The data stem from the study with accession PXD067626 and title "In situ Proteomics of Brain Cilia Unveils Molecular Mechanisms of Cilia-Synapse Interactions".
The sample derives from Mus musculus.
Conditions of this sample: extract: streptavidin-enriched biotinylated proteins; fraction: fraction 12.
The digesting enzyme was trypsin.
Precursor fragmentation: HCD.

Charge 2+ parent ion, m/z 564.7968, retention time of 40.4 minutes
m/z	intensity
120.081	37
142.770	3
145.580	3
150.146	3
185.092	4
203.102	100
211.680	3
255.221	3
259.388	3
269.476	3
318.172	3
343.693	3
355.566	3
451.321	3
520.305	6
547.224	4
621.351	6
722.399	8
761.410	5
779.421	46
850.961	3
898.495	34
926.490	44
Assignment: (+304.21)-SQTTGFPS, secure
Modified residues: a TMTpro tag on the N-terminus; Calculated mass: 1127.5783 Da; Error: +0.6 ppm; Explained intensity: 88%; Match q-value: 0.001
Interpreted peaks: {"imm F": 120.08, "y2-H2O": 185.09, "y2": 203.10, "b2": 520.31, "b3": 621.35, "b4": 722.40, "b5-H2O": 761.41, "b5": 779.42, "a6": 898.50, "b6": 926.49}